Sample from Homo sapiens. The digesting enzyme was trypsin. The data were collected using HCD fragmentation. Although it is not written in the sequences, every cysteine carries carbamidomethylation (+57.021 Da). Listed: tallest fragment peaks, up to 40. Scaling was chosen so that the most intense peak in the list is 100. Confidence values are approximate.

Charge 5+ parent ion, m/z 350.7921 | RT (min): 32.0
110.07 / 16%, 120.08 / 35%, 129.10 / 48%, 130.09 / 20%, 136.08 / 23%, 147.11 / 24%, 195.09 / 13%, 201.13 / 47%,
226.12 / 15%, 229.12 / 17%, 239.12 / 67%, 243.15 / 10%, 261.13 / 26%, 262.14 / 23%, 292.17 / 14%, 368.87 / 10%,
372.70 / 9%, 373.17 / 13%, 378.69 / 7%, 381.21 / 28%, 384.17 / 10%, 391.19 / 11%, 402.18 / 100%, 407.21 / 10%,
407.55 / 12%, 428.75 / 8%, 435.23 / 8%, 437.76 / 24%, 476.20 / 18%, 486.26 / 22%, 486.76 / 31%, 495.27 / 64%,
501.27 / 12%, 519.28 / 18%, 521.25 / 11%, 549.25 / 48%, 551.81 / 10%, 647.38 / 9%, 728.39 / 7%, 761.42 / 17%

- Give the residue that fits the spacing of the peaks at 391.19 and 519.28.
  The match is lysine (K): gap 128.09, residue mass 128.09.

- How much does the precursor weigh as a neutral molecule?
  Applying (m/z − 1.00728) × 5 yields 1748.924 Da.

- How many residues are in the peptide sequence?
  The peptide is 14 residues long.

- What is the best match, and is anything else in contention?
  1. VTHYFIDLNKKEN[Deamidated]K - confident

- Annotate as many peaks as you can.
  402.18 int THY
239.12 int TH
495.27 y8(2+)
129.10 y1-H2O
549.25 int THYF
201.13 b2
120.08 immonium F
381.21 y6(2+)
147.11 y1
437.76 y7(2+)
262.14 y2
136.08 immonium Y
486.26 y8-H2O(2+)
130.09 y1-NH3
519.28 y4
761.42 y6
229.12 int ID
110.07 immonium H
292.17 y7(3+)
501.27 y4-H2O
391.19 y3
243.15 int NK
551.81 y9(2+)
384.17 int THY-H2O
647.38 y5
372.70 y6-NH3(2+)
428.75 y7-H2O(2+)